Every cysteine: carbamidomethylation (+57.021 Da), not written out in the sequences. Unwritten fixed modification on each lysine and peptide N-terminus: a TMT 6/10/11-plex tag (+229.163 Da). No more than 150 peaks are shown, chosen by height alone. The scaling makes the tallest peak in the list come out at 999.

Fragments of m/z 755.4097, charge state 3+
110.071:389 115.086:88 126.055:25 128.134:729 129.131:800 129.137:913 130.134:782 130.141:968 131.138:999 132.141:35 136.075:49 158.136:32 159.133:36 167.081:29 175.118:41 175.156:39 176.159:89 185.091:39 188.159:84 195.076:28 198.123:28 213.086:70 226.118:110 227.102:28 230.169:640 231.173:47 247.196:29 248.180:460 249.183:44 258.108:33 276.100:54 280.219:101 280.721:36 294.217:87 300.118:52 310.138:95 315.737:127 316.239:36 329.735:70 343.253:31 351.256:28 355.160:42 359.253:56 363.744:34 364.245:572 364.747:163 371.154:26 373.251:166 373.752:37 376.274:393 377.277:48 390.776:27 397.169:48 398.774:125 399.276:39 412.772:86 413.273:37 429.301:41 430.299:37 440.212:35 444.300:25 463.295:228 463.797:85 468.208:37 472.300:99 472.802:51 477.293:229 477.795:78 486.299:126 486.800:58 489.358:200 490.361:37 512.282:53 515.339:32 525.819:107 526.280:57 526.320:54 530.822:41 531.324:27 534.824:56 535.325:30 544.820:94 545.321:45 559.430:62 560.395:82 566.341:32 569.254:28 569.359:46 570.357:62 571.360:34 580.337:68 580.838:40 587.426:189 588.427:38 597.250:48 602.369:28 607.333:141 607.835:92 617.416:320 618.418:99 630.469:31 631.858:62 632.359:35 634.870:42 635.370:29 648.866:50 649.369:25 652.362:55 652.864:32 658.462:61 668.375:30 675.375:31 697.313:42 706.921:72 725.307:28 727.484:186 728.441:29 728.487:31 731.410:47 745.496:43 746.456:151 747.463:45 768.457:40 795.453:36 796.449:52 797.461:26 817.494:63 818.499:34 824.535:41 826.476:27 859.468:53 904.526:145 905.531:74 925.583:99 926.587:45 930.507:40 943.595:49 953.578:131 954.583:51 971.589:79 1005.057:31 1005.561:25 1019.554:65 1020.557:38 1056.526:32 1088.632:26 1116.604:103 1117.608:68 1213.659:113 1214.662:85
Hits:
1. KAS(ph)PEPPDSAEGALK (confident)
Modifications: phosphorylation on S3; Monoisotopic mass: 2263.2070 Da; Share of listed intensity explained: 68%; Bond coverage: 12 of 14; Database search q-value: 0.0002; Taxon: Homo sapiens
Peaks accounted for:
* 128.13 = reporter ion
* 129.13 = reporter ion
* 129.14 = reporter ion
* 130.13 = reporter ion
* 130.14 = reporter ion
* 131.14 = reporter ion
* 132.14 = reporter ion M+1
* 185.09 = int. PD-CO
* 213.09 = int. PD
* 227.10 = int. PE
* 230.17 = intact tag
* 231.17 = intact tag M+1
* 258.11 = int. AEG
* 294.22 = b1^2
* 300.12 = int. PDS
* 310.14 = int. PPD
* 329.74 = b2^2
* 364.25 = b3-H3PO4^2
* 364.75 = b3-H3PO4^2 M+1
* 371.15 = int. PDSA
* 376.27 = y1
* 377.28 = y1 M+1
* 397.17 = int. PPDS
* 412.77 = b4-H3PO4^2
* 413.27 = b4-H3PO4^2 M+1
* 468.21 = int. PPDSA
* 477.29 = b5-H3PO4^2
* 477.80 = b5-H3PO4^2 M+1
* 489.36 = y2
* 490.36 = y2 M+1
* 525.82 = b6-H3PO4^2
* 526.28 = b5^2
* 526.32 = b6-H3PO4^2 M+1
* 559.43 = a1
* 560.40 = y3
* 587.43 = b1
* 588.43 = b1 M+1
* 597.25 = int. PPDSAE
* 607.33 = y10^2
* 607.84 = y10^2 M+1
* 617.42 = y4
* 618.42 = y4 M+1
* 630.47 = a2
* 631.86 = b8-H3PO4^2
* 632.36 = b8-H3PO4^2 M+1
* 658.46 = b2
* 675.38 = b9-H3PO4^2
* 727.48 = b3-H3PO4
* 728.44 = y5-H2O
* 728.49 = b3-H3PO4 M+1
* 746.46 = y5
* 747.46 = y5 M+1
* 817.49 = y6
* 818.50 = y6 M+1
* 824.54 = b4-H3PO4
* 904.53 = y7
* 905.53 = y7 M+1
* 953.58 = b5-H3PO4
* 954.58 = b5-H3PO4 M+1
* 1019.55 = y8
* 1020.56 = y8 M+1
* 1116.60 = y9
* 1117.61 = y9 M+1
* 1213.66 = y10
* 1214.66 = y10 M+1

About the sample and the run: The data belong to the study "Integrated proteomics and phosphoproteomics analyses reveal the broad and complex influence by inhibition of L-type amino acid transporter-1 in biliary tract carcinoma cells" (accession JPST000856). The sample was prepared from Homo sapiens. Sample conditions: strain: KKU-213; material: biliary tract cancer cells; extract: IMAC phosphopeptide enrichment. Proteolysis: trypsin. Spectra were acquired on Q Exactive.